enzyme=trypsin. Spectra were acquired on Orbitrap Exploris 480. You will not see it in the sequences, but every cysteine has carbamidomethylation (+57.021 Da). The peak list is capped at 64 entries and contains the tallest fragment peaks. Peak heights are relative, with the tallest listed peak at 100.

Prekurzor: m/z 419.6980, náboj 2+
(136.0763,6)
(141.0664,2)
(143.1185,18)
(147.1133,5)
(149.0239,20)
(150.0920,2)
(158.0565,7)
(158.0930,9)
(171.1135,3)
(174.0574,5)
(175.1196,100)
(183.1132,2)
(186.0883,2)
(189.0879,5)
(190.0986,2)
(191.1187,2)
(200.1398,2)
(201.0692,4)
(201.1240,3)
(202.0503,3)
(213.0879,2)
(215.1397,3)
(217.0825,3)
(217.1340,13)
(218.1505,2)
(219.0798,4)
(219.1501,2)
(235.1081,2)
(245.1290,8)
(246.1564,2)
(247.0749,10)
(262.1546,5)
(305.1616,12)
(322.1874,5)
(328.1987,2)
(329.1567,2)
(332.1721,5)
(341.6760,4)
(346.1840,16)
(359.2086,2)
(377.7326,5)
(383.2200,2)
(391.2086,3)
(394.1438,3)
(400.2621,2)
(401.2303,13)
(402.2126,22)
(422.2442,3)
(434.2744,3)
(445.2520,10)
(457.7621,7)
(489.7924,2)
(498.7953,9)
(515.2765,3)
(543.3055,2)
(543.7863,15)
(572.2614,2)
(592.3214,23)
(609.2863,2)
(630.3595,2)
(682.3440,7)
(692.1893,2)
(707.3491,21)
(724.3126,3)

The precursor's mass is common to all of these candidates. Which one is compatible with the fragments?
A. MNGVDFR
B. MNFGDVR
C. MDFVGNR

The answer is C, MDFVGNR.

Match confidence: 95%
Peak annotations: y1 at 175.1196, y3 at 346.1840, y4 at 445.2520, y5 at 592.3214, y6 at 707.3491, b2 at 247.0749, b3 at 394.1438, y1-17 at 158.0930, y3-17 at 329.1567, a2 at 219.0798